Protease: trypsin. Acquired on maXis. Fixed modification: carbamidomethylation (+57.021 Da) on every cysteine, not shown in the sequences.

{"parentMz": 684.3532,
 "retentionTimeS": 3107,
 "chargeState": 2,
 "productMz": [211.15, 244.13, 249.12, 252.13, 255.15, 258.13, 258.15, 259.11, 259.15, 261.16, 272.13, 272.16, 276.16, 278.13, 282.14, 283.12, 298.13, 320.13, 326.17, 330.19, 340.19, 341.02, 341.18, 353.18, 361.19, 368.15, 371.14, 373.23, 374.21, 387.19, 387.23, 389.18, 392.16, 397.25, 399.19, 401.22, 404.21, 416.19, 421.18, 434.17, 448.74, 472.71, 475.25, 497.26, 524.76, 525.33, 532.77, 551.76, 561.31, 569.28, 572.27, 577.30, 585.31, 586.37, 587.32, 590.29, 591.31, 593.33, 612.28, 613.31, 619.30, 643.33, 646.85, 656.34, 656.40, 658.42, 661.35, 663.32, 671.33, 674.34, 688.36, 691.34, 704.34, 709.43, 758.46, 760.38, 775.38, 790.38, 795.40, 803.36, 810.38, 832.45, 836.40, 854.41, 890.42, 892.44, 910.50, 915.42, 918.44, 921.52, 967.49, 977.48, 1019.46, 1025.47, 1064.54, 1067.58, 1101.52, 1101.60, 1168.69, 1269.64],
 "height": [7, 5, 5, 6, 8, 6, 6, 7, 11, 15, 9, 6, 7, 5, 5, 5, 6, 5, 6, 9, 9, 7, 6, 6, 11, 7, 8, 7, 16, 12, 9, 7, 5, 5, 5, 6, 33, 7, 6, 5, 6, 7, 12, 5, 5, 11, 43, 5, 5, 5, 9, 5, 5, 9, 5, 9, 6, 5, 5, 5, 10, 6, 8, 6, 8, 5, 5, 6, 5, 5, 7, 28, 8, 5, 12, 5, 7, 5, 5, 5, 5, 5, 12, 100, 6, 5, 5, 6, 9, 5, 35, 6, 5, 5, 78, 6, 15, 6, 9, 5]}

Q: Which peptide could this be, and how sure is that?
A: VGFPIYTWQEK, secure

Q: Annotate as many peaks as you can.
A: 404.21 is y3; 590.29 is y4; 691.34 is y5; 854.41 is y6; 967.49 is y7; 1064.54 is y8; 532.77 is y8 2+; 401.22 is b4; 258.15 is y2-H2O; 387.19 is y3-NH3; 836.40 is y6-H2O; 374.21 is internal-PIY; 416.19 is internal-TWQ

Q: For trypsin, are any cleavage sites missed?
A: None present.